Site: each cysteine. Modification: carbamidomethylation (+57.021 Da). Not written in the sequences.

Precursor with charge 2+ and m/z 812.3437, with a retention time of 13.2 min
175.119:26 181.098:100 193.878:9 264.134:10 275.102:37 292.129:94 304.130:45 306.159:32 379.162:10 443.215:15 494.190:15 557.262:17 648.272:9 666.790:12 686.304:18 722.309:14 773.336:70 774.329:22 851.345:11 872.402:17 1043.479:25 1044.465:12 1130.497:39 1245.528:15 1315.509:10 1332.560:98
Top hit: YQSDSGNVSENHMR
Match confidence: firm
Elemental formula: C64H98N22O26S
Theoretical neutral mass: 1622.6743 Da
Precursor error: -0.9 ppm
Matched intensity: 74%
Cleavages seen: 11 of 13
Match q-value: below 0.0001
Protein match: Cytochrome P450 20A1 (CYP20A1, Q5E980)
Position in protein: 110-123
Organism: Bos taurus
Order not fixed by the main ion series: Y1-Q2, G6-N7
Fragment ions:
175.119 26 y1
181.098 100 ?
193.878 9 ?
264.134 10 a2
275.102 37 b2-NH3
292.129 94 b2
304.130 45 ?
306.159 32 y2
379.162 10 b3
443.215 15 y3
494.190 15 b4
557.262 17 y4
648.272 9 ?
666.790 12 y12++
686.304 18 y5
722.309 14 y13-NH3++
773.336 70 y6
774.329 22 ?
851.345 11 b8
872.402 17 y7
1043.479 25 y9
1044.465 12 ?
1130.497 39 y10
1245.528 15 y11
1315.509 10 ?
1332.560 98 y12

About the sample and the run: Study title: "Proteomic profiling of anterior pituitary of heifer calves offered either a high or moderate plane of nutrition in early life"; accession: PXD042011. The biological material was derived from Bos taurus. Conditions of this sample: material: anterior pituitary; treatment: high plane of nutrition; time: 21 weeks of age. The protease used was trypsin. Fragmentation was carried out by HCD, with Q Exactive HF as the instrument.